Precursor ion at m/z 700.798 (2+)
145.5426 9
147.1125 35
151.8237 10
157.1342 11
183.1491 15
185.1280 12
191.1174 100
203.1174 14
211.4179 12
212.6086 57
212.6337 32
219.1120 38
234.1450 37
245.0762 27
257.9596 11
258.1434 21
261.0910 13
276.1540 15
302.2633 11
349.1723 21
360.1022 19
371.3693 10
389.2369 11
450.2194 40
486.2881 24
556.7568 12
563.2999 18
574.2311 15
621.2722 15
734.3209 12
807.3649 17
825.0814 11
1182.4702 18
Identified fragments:
* 147.1125 = y1+
* 191.1174 = a2+
* 219.1120 = b2+
* 234.1450 = y2+
* 245.0762 = internal-ED
* 261.0910 = internal-ME
* 349.1723 = y3+
* 360.1022 = internal-EDD
* 450.2194 = y4+
* 563.2999 = y5+
* 807.3649 = y7+
* 1182.4702 = y10+
Likeliest peptide: AFMEDDELTDSK
Conf.: 99%
Other candidates: none
Modifications: none | Chemical formula: C58H89N13O25S | Calculated mass: 1399.5813 Da | Explained intensity: 53% | Backbone bonds with an ion: 7 of 11 | Protein match: Breast cancer type 2 susceptibility protein (BRCA2, P51587) | Residues the ladder does not order: A1-F2, M3-D5, D6-E7

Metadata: The analysed material came from Homo sapiens. Sample conditions: material: cells; extract: streptavidin pull-down of biotinylated proteins. Cleaved with trypsin. Spectra from Q Exactive HF. Multiply charged fragments may be listed at their singly charged m/z, since the data were charge-deconvoluted.